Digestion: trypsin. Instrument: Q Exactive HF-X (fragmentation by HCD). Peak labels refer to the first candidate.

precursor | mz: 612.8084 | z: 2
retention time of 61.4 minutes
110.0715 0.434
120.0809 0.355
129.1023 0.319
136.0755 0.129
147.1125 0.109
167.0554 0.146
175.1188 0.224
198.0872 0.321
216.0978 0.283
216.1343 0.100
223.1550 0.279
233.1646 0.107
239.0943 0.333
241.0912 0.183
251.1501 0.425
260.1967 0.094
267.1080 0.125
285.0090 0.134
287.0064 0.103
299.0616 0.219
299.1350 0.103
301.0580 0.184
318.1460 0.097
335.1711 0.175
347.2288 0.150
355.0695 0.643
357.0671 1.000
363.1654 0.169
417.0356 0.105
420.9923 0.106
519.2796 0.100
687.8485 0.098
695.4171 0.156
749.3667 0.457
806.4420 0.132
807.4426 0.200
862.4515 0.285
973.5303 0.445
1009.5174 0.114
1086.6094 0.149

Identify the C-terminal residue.
Leucine or isoleucine, symbol L/I.

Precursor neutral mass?
1223.602 Da; that is (m/z − 1.00728) times 2.

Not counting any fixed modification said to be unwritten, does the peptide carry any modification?
None to report.

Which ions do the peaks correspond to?
imm. F = 120.0809; b3-H2O = 198.0872; b3 = 216.0978; y2 = 260.1967; a4 = 335.1711; y3 = 347.2288; b4 = 363.1654; y5 = 519.2796; y7 = 749.3667; y8 = 862.4515; y9 = 1009.5174

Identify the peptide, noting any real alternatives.
GSAFITEGDSKL
Confidence: 99%
Other possibilities: -

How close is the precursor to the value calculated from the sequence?
The calculated m/z comes out at 612.8090, for an error of -0.9 ppm.

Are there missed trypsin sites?
No cut occurred after K11, so the count is 1.

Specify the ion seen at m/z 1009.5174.
The peak at m/z 1009.5174 belongs to y9, i.e. the last 9 residues (FITEGDSKL), charge 1+.